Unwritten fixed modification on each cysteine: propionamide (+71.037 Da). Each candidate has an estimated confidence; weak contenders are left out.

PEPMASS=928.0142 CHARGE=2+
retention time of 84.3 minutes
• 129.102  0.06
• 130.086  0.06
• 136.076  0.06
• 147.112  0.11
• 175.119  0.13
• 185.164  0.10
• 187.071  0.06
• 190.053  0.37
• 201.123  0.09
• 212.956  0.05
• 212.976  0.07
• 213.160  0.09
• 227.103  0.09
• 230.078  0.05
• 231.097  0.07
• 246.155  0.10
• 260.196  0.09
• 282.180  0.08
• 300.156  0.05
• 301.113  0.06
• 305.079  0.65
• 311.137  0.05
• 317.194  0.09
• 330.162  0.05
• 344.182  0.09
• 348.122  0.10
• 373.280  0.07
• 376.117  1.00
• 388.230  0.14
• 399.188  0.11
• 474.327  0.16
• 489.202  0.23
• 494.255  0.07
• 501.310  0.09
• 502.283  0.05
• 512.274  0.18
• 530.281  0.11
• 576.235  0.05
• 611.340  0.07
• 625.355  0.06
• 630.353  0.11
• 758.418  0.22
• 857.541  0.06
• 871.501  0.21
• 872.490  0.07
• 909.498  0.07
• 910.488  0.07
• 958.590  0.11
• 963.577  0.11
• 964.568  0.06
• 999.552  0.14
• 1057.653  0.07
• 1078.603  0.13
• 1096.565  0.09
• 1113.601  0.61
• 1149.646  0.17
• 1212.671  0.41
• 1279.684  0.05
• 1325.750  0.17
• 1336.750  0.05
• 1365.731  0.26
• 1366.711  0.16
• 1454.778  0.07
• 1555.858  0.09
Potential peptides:
1. LSVTELVNQLQEIAAAR (99%)
PTMs: none; Chemical formula: C80H139N23O27; Calculated monoisotopic mass: 1854.0211 Da; Precursor error: -3.9 ppm; Taxon: Bos taurus
Annotation:
• 129.102  0.06 none
• 130.086  0.06 none
• 136.076  0.06 none
• 147.112  0.11 none
• 175.119  0.13 y1+
• 185.164  0.10 none
• 187.071  0.06 none
• 190.053  0.37 none
• 201.123  0.09 b2+
• 212.956  0.05 none
• 212.976  0.07 none
• 213.160  0.09 none
• 227.103  0.09 none
• 230.078  0.05 none
• 231.097  0.07 none
• 246.155  0.10 y2+
• 260.196  0.09 none
• 282.180  0.08 b3-H2O+
• 300.156  0.05 none
• 301.113  0.06 none
• 305.079  0.65 none
• 311.137  0.05 none
• 317.194  0.09 y3+
• 330.162  0.05 none
• 344.182  0.09 internal-TEL
• 348.122  0.10 none
• 373.280  0.07 none
• 376.117  1.00 none
• 388.230  0.14 y4+
• 399.188  0.11 none
• 474.327  0.16 none
• 489.202  0.23 none
• 494.255  0.07 none
• 501.310  0.09 y5+
• 502.283  0.05 a5+
• 512.274  0.18 b5-H2O+
• 530.281  0.11 b5+
• 576.235  0.05 none
• 611.340  0.07 none
• 625.355  0.06 b6-H2O+
• 630.353  0.11 y6+
• 758.418  0.22 y7+
• 857.541  0.06 none
• 871.501  0.21 y8+
• 872.490  0.07 none
• 909.498  0.07 none
• 910.488  0.07 none
• 958.590  0.11 none
• 963.577  0.11 none
• 964.568  0.06 none
• 999.552  0.14 y9+
• 1057.653  0.07 none
• 1078.603  0.13 none
• 1096.565  0.09 y10-NH3+
• 1113.601  0.61 y10+
• 1149.646  0.17 none
• 1212.671  0.41 y11+
• 1279.684  0.05 none
• 1325.750  0.17 y12+
• 1336.750  0.05 none
• 1365.731  0.26 none
• 1366.711  0.16 none
• 1454.778  0.07 y13+
• 1555.858  0.09 y14+
Likely also present: NDANPETHAFVTSPEIVTALAIAGTLK (3+), giving y1+ 147.112, b2+ 230.078, y2+ 260.196, b3+ 301.113, y9+ 857.541, y10+ 958.590, y11+ 1057.653

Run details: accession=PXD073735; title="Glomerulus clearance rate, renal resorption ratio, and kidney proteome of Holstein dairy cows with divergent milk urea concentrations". Organism: Bos taurus. Experimental condition: strain: German Holstein; material: kidney cortex and medulla; medium: total mixed ration, 15% crude protein. Digestion protease: trypsin. The instrument used was Q Exactive HF.